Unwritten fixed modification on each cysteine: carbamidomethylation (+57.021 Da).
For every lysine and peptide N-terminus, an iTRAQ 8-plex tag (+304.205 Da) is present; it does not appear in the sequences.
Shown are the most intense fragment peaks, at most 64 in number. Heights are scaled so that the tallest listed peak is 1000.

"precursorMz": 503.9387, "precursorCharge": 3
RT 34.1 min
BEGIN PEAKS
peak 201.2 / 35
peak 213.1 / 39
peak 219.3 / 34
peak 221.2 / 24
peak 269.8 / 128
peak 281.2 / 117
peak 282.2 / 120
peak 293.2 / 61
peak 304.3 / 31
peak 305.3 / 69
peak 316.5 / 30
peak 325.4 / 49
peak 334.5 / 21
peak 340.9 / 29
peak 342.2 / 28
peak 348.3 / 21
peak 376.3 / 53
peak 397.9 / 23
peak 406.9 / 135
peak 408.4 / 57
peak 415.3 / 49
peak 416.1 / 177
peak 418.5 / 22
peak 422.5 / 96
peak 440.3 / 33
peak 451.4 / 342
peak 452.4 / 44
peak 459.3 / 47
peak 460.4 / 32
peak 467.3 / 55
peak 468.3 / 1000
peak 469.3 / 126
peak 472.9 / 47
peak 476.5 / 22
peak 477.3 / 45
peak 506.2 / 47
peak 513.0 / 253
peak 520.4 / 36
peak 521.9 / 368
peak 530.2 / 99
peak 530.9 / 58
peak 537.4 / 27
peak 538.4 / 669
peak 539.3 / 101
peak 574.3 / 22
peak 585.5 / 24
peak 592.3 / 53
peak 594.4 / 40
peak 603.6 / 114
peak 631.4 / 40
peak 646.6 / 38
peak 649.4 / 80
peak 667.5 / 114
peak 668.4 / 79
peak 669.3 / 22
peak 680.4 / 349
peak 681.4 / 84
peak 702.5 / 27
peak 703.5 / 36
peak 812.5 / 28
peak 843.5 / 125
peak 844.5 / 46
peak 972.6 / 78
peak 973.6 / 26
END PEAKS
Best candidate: YPDYESK, firm
Formula: C55[13C]14H104N14[15N]2O21; Theoretical neutral mass: 1508.7972 Da; Share of listed intensity explained: 72%; Protein match: Hypoxia up-regulated protein 1 (Hyou1, Q63617); Position in protein: 531-537; Measured neutral mass: 1508.794 Da; Order taken from the database: P2-D3
Identified fragments: 451.4 = y1+; 538.4 = y2+; 269.8 = y2++; 667.5 = y3+; 416.1 = y4++; 521.9 = y6++; 468.3 = b1+; 680.4 = b3+; 843.5 = b4+; 422.5 = b4++; 972.6 = b5+; 530.2 = b6++; 520.4 = y2-H2O+; 649.4 = y3-H2O+; 812.5 = y4-H2O+; 406.9 = y4-H2O++; 513.0 = y6-H2O++; 537.4 = a2+; 452.4 = y1+ isotope; 469.3 = b1+ isotope; 539.3 = y2+ isotope; 681.4 = b3+ isotope; 844.5 = b4+ isotope; 973.6 = b5+ isotope

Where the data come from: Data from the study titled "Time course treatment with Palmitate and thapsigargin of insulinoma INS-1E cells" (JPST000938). Taxon: Rattus rattus. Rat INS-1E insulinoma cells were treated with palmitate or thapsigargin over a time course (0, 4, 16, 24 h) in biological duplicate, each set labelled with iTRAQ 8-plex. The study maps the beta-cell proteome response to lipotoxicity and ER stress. Recorded for this sample: material: INS-1E insulinoma cells; strain: INS-1E. Peptides were generated by digestion with trypsin. The spectra come from LTQ Orbitrap Velos, and fragmentation was by CID. Fragment tolerance: 0.5 m/z.